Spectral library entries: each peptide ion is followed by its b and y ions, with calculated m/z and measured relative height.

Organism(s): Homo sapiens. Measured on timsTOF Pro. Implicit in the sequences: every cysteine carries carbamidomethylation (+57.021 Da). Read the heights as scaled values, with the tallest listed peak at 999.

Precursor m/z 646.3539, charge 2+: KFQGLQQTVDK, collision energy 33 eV
262.140	236	y2
404.229	527	b3
462.256	296	y4
574.335	456	b5
590.314	340	y5
702.393	49	b6
718.373	543	y6
888.479	368	y8
931.500	999	b8
1016.537	340	y9
1030.568	417	b9
1145.595	324	b10
1163.605	412	y10

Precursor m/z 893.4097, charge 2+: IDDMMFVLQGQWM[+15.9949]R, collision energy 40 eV
344.145	999	b3
475.186	685	b4
606.226	819	b5
636.292	629	y4
693.314	696	y5
753.295	561	b6
821.372	561	y6
852.363	730	b7
934.456	685	y7
965.447	719	b8
1093.506	471	b9
1180.593	370	y9

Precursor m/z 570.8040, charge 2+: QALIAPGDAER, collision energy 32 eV
313.187	415	b3
375.199	399	y3
644.300	273	y6
715.337	339	y7
828.421	999	y8
941.505	349	y9